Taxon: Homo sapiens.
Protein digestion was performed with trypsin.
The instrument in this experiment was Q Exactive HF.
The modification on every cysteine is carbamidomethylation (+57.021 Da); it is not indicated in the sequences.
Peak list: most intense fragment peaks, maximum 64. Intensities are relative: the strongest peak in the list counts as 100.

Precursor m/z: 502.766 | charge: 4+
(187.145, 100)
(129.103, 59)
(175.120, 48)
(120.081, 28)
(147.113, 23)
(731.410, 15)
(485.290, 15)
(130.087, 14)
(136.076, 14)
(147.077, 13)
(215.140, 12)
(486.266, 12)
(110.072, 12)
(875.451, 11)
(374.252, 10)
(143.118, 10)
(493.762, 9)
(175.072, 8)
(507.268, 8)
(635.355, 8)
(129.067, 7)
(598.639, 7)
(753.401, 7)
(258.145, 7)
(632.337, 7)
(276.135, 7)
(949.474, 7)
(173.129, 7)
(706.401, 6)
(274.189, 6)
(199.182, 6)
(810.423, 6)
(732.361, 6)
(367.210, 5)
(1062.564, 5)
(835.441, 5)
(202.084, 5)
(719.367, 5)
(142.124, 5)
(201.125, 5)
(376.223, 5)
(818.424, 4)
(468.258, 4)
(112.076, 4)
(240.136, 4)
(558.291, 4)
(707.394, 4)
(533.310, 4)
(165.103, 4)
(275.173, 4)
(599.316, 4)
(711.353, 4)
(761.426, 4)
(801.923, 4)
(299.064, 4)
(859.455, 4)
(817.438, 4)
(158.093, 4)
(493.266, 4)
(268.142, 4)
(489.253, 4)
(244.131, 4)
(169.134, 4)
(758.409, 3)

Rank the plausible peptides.
TLSSNSDKLLNEAKMTQK
Match probability: 0.99

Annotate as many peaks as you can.
y1-18 at 129.103, y1-17 at 130.087, y1 at 147.113, a2 at 187.145, b2 at 215.140, y2-17 at 258.145, y2 at 275.173, y3 at 376.223, y4-18 at 489.253, y4 at 507.268, y16^3+ at 598.639, y5 at 635.355, y6 at 706.401, y13^2+ at 753.401, y14-17^2+ at 801.923, y14^2+ at 810.423, y7-18 at 817.438, y7 at 835.441, y8 at 949.474, y9 at 1062.564